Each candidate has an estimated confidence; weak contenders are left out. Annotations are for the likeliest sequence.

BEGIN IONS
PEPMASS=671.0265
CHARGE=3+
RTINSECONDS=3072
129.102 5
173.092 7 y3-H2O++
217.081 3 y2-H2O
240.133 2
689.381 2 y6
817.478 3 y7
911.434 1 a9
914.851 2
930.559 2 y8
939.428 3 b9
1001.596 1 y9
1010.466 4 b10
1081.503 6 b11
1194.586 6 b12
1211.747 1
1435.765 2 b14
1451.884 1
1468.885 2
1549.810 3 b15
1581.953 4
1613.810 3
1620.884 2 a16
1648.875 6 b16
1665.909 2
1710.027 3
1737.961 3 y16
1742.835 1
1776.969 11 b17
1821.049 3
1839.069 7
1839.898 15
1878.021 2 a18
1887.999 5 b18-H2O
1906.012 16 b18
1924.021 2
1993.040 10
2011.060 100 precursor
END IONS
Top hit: ASDGRFASFAAIKINVKES
Chance of being right: 99%
Intensity explained: 75%
Bonds covered: 11 of 18
From protein: FAT atypical cadherin 1 (FAT1, A0A3Q1M5W5)
Location: 1954-1972
Species: Bos taurus
Order not fixed by the main ion series: A1-D3, G4-F9

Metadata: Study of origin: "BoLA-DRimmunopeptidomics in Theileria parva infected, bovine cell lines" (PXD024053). In terms of species, the sample is from Bos taurus. The workflow contained no protease digestion step.